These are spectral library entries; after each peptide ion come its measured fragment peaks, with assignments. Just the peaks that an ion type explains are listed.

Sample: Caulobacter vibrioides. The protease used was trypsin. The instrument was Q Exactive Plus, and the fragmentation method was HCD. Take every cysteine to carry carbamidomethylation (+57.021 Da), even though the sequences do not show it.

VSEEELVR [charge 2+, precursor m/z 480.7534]
72.082 (999)[Imm-V] 84.045 (31)[Imm-E-H2O] 86.097 (84)[Imm-L/I] 102.055 (92)[Imm-E] 158.093 (16)[y1-NH3]
159.113 (204)[a2] 169.097 (63)[b2-H2O] 175.119 (136)[y1] 187.108 (124)[b2] 189.087 (48)[SE-CO internal]
199.071 (28)[SE-H2O internal] 217.082 (51)[SE internal] 241.082 (19)[EE-H2O internal] 257.161 (16)[y2-NH3] 259.092 (16)[EE internal]
274.187 (60)[y2] 298.138 (29)[b3-H2O] 387.271 (66)[y3] 516.315 (104)[y4] 627.345 (22)[y5-H2O]
645.356 (164)[y5] 756.385 (29)[y6-H2O] 774.399 (190)[y6] 843.417 (34)[y7-H2O] 861.430 (355)[y7]
Probability correct: 99%

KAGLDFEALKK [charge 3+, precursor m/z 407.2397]
86.097 (622)[Imm-L/I] 88.040 (106)[Imm-D] 102.055 (286)[Imm-E] 129.102 (999)[y1-H2O] 130.086 (94)[y1-NH3]
147.113 (170)[y1] 182.129 (38)[b2-H2O] 183.113 (137)[b2-NH3] 200.139 (117)[b2] 275.207 (158)[y2]
286.139 (35)[GLD internal] 388.291 (51)[y3] 459.327 (203)[y4] 468.244 (38)[b5-NH3] 485.269 (173)[b5]
588.371 (93)[y5] 632.334 (45)[b6]
Probability correct: 99%

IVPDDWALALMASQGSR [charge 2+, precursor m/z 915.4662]
185.165 (509)[a2] 319.172 (118)[y3] 328.113 (621)[PDD internal] 373.153 (114)[DWA internal] 514.194 (197)[PDDW internal]
534.265 (219)[y5] 585.229 (445)[PDDWA internal] 605.297 (170)[y6] 736.336 (434)[y7] 849.424 (739)[y8]
920.460 (999)[y9] 1033.551 (648)[y10] 1104.589 (660)[y11] 1617.767 (499)[y15]
Probability correct: 99%